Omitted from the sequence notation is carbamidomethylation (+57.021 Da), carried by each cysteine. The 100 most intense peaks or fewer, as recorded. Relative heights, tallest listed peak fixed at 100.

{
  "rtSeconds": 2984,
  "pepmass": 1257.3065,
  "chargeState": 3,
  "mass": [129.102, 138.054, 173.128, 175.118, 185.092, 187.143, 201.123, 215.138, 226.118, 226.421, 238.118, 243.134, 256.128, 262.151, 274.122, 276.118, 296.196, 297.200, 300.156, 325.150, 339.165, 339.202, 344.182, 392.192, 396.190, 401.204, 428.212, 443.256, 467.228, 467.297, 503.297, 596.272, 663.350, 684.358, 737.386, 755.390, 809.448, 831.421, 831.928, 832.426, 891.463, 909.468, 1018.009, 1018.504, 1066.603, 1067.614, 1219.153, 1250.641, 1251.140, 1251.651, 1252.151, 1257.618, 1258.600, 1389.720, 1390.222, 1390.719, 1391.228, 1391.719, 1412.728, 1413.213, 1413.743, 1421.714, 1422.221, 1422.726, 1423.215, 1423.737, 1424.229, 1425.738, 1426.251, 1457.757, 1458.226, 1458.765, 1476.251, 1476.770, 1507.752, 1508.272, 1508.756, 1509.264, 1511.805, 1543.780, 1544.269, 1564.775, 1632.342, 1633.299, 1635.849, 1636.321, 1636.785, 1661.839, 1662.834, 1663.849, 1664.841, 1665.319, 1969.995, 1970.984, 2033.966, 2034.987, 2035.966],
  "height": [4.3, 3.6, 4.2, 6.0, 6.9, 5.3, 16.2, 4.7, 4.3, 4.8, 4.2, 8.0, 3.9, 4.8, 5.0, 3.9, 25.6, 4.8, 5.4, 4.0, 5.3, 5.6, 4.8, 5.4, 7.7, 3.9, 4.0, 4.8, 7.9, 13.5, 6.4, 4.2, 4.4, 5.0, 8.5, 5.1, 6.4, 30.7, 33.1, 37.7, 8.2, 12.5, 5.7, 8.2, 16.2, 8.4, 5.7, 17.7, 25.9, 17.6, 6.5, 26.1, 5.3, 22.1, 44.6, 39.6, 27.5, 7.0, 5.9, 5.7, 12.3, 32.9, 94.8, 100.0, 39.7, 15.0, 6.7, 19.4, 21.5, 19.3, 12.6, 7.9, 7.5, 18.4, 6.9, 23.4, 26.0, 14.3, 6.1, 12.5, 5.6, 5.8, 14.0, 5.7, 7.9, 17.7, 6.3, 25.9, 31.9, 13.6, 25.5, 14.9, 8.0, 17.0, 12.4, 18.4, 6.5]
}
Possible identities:
1. VTLEGPSATAPASSPGLAKPQ(deam)M(ox)PPGPCSPGPLAQLQSR [55%]
2. VTLEGPSATAPASSPGLAKPQM(ox)PPGPCSPGPLAQLQSR selected as M+1 [20%]
Deamidation and a 13C precursor both add about 1 Da.
Measured neutral mass: 3768.898 Da
Peak identities (first sequence): 1422.726 [y28++ iso1]; 1422.221 [y28++]; 1390.222 [y28-CH4SO++]; 1390.719 [y28-CH4SO++ iso1]; 832.426 [y16++ iso2]; 831.928 [y16++ iso1]; 1662.834 [y16 iso1]; 831.421 [y16++]; 1391.228 [y28-CH4SO++ iso2]; 1661.839 [y16]; 296.196 [b3-H2O]; 1664.841 [y16 iso3]; 1508.272 [y30++]; 1426.251 [y29-CH4SO++ iso1]; 1425.738 [y29-CH4SO++]; 1457.757 [y29++]; 2034.987 [y19]; 1970.984 [y19-CH4SO]; 1066.603 [y10]; 201.123 [b2]; 1663.849 [y16 iso2]; 467.297 [internal PGLAK]; 909.468 [b10-H2O]; 1543.780 [y31++]; 737.386 [b8-H2O]; 1067.614 [y10 iso1]; 1018.504 [y19++ iso1]; 1635.849 [y33++]; 1476.251 [y30-CH4SO++]; 1391.719 [y28-CH4SO++ iso3]; 503.297 [y4]; 175.118 [y1]; 1564.775 [y15]; 1018.009 [y19++]; 339.202 [internal PGLA]; 1544.269 [y31++ iso1]; 300.156 [internal LEG]; 339.165 [internal SPGP]; 755.390 [b8]; 684.358 [b7]; 344.182 [internal TLE]; 297.200 [b3-H2O iso1]; 443.256 [b4]; 262.151 [y2]; 238.118 [internal PSA-H2O]; 173.128 [a2]; 428.212 [internal PSATA]; 256.128 [internal PSA]; 401.204 [internal TLEG]

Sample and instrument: Taxonomy: Homo sapiens. Experimental condition: strain: HEK293T; material: cells; genotype: Flag empty vector; treatment: pull-down control (Flag empty vector); extract: anti-Flag immunoprecipitate. Cleavage enzyme: trypsin. The fragmentation method was HCD, and the measurements were made on Q Exactive.